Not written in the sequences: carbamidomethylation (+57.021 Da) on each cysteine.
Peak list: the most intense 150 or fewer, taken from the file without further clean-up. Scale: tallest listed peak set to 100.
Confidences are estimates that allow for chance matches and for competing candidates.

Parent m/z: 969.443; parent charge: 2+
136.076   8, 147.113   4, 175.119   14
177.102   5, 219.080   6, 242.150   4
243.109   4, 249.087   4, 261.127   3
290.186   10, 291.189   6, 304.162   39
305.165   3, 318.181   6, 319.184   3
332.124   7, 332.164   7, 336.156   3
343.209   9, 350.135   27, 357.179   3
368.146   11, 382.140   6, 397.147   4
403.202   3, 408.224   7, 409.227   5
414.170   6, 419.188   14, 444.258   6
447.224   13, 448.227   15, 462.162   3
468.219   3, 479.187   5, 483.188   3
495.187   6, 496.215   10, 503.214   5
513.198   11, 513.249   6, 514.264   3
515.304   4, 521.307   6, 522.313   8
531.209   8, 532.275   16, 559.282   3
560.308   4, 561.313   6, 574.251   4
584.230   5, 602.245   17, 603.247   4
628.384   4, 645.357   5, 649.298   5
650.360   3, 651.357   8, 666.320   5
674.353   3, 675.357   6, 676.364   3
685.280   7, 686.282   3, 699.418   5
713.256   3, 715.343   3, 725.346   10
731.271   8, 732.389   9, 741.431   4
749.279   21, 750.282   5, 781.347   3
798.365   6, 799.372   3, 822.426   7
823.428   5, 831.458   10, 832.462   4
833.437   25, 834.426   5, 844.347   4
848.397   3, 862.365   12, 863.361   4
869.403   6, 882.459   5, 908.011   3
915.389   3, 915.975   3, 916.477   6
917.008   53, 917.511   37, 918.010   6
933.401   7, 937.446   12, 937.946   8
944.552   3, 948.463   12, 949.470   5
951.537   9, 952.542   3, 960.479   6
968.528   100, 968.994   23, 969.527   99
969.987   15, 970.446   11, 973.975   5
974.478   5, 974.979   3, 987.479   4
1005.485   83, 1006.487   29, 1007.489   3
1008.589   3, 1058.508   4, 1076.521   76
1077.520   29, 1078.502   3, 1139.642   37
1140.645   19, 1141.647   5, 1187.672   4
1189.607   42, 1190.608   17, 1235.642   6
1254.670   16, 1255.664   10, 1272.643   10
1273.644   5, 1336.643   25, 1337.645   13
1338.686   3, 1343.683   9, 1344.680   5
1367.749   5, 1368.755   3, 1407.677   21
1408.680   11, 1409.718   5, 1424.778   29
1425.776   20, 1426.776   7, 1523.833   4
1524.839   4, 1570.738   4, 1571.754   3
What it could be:
1. YSTYAM[Dioxidation]LAGDTSILDER (0.90)
Modifications: dioxidation on M6
Elemental formula: C82H128N20O32S
Intensity explained: 31%
Bonds covered: 11 of 16
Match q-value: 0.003
Assignments: 136.076 is immonium Y | 175.119 is y1 | 242.150 is int. LAG | 304.162 is y2 | 305.165 is y2 M+1 | 336.156 is int. TYA | 357.179 is int. LAGD | 419.188 is y3 | 514.264 is y4-H2O | 532.275 is y4 | 645.357 is y5 | 731.271 is b6-H2O | 732.389 is y6 | 749.279 is b6 | 750.282 is b6 M+1 | 833.437 is y7 | 844.347 is b7-H2O | 862.365 is b7 | 863.361 is b7 M+1 | 915.389 is b8-H2O | 933.401 is b8 | 948.463 is y8 | 949.470 is y8 M+1 | 987.479 is y9-H2O | 1005.485 is y9 | 1006.487 is y9 M+1 | 1007.489 is y9 M+2 | 1058.508 is y10-H2O | 1076.521 is y10 | 1077.520 is y10 M+1 | 1189.607 is y11 | 1190.608 is y11 M+1

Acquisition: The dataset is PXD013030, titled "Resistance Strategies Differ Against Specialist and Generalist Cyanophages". Recorded for this sample: organism: Synechococcus; treatment: cyanophage infection. Proteolytic enzyme: trypsin. The instrument was Q Exactive, and the fragmentation method was HCD.